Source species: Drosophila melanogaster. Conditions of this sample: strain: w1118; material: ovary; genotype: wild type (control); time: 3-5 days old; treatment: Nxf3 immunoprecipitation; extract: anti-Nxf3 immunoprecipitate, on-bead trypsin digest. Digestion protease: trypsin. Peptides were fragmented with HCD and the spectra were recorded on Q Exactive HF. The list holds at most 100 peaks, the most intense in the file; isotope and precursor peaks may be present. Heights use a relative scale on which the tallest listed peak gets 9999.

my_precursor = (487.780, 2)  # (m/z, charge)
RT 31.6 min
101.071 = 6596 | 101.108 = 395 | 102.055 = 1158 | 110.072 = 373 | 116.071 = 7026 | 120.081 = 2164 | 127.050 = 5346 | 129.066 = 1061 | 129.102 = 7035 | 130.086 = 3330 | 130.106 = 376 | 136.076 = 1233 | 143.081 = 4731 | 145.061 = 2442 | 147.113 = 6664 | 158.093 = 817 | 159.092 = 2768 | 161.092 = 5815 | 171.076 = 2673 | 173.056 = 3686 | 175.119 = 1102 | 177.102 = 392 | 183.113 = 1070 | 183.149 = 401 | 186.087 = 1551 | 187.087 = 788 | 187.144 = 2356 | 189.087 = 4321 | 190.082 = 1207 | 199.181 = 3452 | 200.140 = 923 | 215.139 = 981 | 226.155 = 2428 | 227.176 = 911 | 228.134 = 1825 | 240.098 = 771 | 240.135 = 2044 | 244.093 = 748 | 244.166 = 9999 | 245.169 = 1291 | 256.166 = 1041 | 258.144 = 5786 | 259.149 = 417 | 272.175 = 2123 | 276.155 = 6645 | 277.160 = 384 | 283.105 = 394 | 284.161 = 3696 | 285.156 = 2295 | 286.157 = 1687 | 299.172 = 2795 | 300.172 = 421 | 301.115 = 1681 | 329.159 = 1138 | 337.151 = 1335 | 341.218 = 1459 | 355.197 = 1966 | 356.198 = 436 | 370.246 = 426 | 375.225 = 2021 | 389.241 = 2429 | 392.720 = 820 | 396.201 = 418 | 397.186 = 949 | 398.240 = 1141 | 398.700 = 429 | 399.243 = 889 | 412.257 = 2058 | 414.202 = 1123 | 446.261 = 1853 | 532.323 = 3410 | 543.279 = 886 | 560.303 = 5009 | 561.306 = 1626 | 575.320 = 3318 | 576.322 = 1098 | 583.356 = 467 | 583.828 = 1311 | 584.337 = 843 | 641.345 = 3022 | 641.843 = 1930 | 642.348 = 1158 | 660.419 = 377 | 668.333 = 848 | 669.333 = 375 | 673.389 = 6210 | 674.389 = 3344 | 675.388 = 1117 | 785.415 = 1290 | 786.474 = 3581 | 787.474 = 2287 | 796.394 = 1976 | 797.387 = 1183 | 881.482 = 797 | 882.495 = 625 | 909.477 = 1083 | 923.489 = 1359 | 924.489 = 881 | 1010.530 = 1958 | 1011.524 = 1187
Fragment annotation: 147.113 [y1], 276.155 [y2], 375.225 [y3], 446.261 [y4], 560.303 [y5], 673.389 [y6], 786.474 [y7], 189.087 [b2], 129.102 [y1-H2O], 130.086 [y1-NH3], 258.144 [y2-H2O], 543.279 [y5-NH3], 171.076 [b2-H2O], 284.161 [b3-H2O], 161.092 [a2], 285.156 [internal-NAV], 299.172 [internal-INA], 341.218 [internal-LIN], 398.240 [internal-INAV], 412.257 [internal-LINA], 414.202 [internal-NAVE], 101.108 [immonium K], 102.055 [immonium E], 130.106 [y1-H2O+i], 259.149 [y2-H2O+i], 277.160 [y2+i], 300.172 [internal-INA+i], 561.306 [y5+i], 674.389 [y6+i], 675.388 [y6+2i], 787.474 [y7+i]
Proposed sequence: STLINAVEK
Probability correct: 99%
Calculated mass: 973.5444 Da
Bonds covered: 7 of 8
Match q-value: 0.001
Measured neutral mass: 973.545 Da